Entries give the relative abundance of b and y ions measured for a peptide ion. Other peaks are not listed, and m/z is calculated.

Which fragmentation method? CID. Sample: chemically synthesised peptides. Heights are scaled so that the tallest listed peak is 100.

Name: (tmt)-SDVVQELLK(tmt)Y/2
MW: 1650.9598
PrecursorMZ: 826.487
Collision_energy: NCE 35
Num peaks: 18
317.20 3 b1
432.23 33 b2
531.30 19 b3
539.34 18 y2
630.37 16 b4
652.42 13 y3
668.39 3 y9^2
735.95 100 b9^2
758.42 13 b5
765.51 20 y4
887.47 21 b6
894.55 11 y5
1000.55 17 b7
1022.61 15 y6
1113.64 15 b8
1121.68 16 y7
1220.75 20 y8
1335.77 4 y9

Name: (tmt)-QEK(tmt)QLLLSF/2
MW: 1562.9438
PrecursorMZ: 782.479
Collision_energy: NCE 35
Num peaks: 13
358.23 4 b1
487.27 41 b2
543.34 48 b5^2
592.37 1 y5
599.88 100 b6^2
656.42 99 b7^2
699.94 95 b8^2
844.53 4 b3
972.59 4 b4
1077.69 7 y7
1085.67 5 b5
1198.76 5 b6
1206.73 4 y8

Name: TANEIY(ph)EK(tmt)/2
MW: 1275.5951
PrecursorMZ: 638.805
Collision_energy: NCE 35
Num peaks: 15
287.14 4 b3
376.28 35 y1
416.18 15 b4
431.22 6 y4^2
495.74 4 y5^2
505.32 26 y2
529.26 23 b5
552.76 66 y6^2
588.28 7 y7^2
748.35 100 y3
772.29 10 b6
861.43 44 y4
901.33 10 b7
990.47 2 y5
1104.52 4 y6

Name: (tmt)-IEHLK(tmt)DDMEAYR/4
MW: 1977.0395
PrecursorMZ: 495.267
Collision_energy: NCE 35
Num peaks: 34
175.12 3 y1
305.18 23 b3^2
335.15 2 y5^2
338.18 3 y2
343.25 1 b1
360.57 24 b5^3
361.72 8 b4^2
392.67 2 y6^2
398.91 51 b6^3
409.22 12 y3
419.54 1 y8^3
437.26 100 b7^3
450.18 4 y7^2
457.24 8 y9^3
472.30 21 b2
480.94 18 b8^3
502.92 2 y10^3
523.95 24 b9^3
538.26 16 y4
540.35 5 b5^2
545.94 3 y11^3
547.63 10 b10^3
597.87 4 b6^2
601.98 9 b11^3
609.36 23 b3
628.81 30 y8^2
655.38 7 b7^2
669.30 21 y5
685.35 18 y9^2
720.90 2 b8^2
753.88 1 y10^2
784.33 9 y6
785.42 5 b9^2
899.36 6 y7

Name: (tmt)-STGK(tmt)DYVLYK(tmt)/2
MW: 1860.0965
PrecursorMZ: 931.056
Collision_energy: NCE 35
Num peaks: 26
317.20 4 b1
376.28 26 y1
418.25 2 b2
474.28 10 b5^2
475.27 1 b3
539.34 36 y2
555.81 2 b6^2
605.35 11 b7^2
652.42 37 y3
661.89 16 b8^2
693.92 2 y7^2
722.43 5 y8^2
743.42 17 b9^2
751.49 10 y4
772.96 14 y9^2
832.53 13 b4
914.55 85 y5
947.56 100 b5
1029.58 14 y6
1110.62 15 b6
1209.69 35 b7
1322.77 35 b8
1386.84 2 y7
1443.86 8 y8
1485.84 32 b9
1544.91 5 y9

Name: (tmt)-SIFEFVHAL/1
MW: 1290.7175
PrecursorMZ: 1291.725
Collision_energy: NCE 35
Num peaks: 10
430.29 2 b2
577.35 5 b3
706.40 29 b4
715.38 1 y6
853.47 62 b5
862.45 4 y7
952.53 100 b6
975.53 2 y8
1089.59 72 b7
1160.63 85 b8

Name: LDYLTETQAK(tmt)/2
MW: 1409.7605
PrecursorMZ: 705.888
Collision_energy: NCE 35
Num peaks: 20
229.12 1 b2
376.28 76 y1
392.18 15 b3
447.31 100 y2
453.76 1 y6^2
505.27 14 b4
510.30 8 y7^2
575.37 42 y3
591.83 23 y8^2
606.31 18 b5
649.35 1 y9^2
676.42 55 y4
735.36 23 b6
805.46 27 y5
836.40 21 b7
906.51 38 y6
964.46 44 b8
1019.59 7 y7
1035.50 48 b9
1182.66 1 y8

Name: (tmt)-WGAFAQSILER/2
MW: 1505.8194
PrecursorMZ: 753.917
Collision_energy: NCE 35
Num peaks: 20
304.16 2 y2
416.25 27 b1
417.25 10 y3
473.27 17 b2
517.79 2 y9^2
530.33 4 y4
544.31 30 b3
546.30 1 y10^2
617.36 14 y5
691.38 36 b4
762.41 15 b5
816.46 24 y7
890.47 21 b6
963.53 32 y8
977.50 24 b7
1034.56 18 y9
1090.59 26 b8
1091.58 100 y10
1203.67 19 b9
1332.71 39 b10

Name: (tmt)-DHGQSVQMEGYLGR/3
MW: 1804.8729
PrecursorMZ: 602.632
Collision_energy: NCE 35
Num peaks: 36
175.12 2 y1
232.14 9 y2
241.63 5 b2^2
254.65 2 y4^2
270.14 6 b3^2
334.17 46 b4^2
345.20 16 b1
347.68 3 y6^2
377.69 33 b5^2
413.20 28 y7^2
427.22 19 b6^2
477.23 20 y8^2
482.26 35 b2
491.25 100 b7^2
508.29 14 y4
526.76 5 y9^2
539.28 16 b3
556.77 42 b8^2
565.31 71 y5
570.28 17 y10^2
621.29 52 b9^2
634.31 3 y11^2
649.80 25 b10^2
662.82 4 y12^2
667.34 17 b4
694.35 51 y6
731.34 25 b11^2
754.37 8 b5
787.88 22 b12^2
816.39 13 b13^2
825.39 95 y7
853.44 24 b6
953.45 61 y8
981.50 5 b7
1052.52 5 y9
1139.55 5 y10

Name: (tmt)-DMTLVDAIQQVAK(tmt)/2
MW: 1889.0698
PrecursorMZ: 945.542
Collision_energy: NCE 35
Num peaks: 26
345.20 64 b1
376.28 19 y1
447.31 27 y2
476.24 11 b2
546.38 14 y3
577.29 11 b3
657.40 6 y10^2
674.44 17 y4
690.37 25 b4
773.45 1 y12^2
789.44 29 b5
802.50 30 y5
904.46 100 b6
915.58 16 y6
975.50 25 b7
986.62 99 y7
1088.59 26 b8
1101.65 40 y8
1200.71 23 y9
1216.64 16 b9
1313.80 9 y10
1344.70 14 b10
1414.85 12 y11
1443.77 17 b11
1514.81 14 b12
1545.89 99 y12